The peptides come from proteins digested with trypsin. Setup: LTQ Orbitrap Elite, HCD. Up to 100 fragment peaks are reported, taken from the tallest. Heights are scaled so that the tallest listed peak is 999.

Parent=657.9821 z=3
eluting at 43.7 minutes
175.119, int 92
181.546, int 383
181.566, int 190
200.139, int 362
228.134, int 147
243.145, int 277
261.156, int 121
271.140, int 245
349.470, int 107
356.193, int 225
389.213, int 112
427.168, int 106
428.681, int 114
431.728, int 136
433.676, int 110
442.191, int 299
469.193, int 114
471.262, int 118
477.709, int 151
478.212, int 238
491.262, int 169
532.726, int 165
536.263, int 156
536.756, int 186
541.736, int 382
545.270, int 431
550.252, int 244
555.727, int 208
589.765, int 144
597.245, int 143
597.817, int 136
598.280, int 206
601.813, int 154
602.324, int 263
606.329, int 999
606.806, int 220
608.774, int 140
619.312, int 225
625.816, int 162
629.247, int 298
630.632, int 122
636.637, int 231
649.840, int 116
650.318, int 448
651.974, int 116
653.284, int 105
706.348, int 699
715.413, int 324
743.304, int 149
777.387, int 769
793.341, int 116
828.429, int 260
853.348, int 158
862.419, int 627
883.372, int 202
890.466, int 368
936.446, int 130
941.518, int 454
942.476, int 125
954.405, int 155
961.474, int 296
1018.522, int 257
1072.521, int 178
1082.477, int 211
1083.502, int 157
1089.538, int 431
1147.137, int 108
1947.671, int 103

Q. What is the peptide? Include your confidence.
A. QHLNNM[Oxidation]EAQLASQSTQR
Assignment confidence: 99%
Not ruled out: n/a

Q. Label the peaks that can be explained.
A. y1+ at 175.119 | b7-NH3++ at 433.676 | b7++ at 442.191 | b8-NH3++ at 469.193 | b8++ at 477.709 | y4+ at 491.262 | b9-H2O++ at 532.726 | b9++ at 541.736 | b10-NH3++ at 589.765 | b10++ at 598.280 | y5+ at 619.312 | p-H2O+++ at 651.974 | y6+ at 706.348 | y7+ at 777.387 | b7+ at 883.372 | y8+ at 890.466 | b8+ at 954.405 | y9+ at 1018.522 | y10-NH3+ at 1072.521 | b9+ at 1082.477

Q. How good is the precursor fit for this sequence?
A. Theoretical m/z 657.9816; mass error +0.8 ppm.